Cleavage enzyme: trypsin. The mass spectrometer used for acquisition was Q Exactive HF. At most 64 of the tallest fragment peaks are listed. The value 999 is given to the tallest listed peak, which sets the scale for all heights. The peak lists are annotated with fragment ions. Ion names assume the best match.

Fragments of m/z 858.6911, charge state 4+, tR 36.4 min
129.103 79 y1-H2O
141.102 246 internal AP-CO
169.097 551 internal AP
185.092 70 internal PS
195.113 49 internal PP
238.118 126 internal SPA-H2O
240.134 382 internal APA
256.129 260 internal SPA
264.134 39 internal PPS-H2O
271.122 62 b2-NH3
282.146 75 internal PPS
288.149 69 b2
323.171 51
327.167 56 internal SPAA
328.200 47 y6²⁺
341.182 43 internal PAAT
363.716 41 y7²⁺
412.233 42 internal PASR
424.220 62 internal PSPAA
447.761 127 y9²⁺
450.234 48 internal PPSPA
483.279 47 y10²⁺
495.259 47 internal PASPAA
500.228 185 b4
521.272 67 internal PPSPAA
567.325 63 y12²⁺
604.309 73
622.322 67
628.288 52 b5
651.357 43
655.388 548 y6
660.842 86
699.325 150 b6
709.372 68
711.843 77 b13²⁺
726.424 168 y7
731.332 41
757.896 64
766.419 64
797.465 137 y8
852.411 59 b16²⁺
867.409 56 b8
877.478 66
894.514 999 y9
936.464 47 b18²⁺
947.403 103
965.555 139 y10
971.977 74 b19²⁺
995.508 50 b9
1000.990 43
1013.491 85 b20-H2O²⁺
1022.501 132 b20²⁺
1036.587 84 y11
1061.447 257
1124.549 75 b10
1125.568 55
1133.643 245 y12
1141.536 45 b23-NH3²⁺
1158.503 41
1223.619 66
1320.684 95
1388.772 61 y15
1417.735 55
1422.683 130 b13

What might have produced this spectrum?
MRPDQAPAKEPSNPPSPAATPASPAAPAAPASRPK [99%]
Another precursor seems to contribute: TNRTEETDNPPPPYSASASTVAAAK, 3+, precursor 859.08. Ions: 731.332 [b6], 947.403 [b8], 1061.447 [b9], 1158.503 [b10], 1223.619 [y13], 1320.684 [y14], 1417.735 [y15]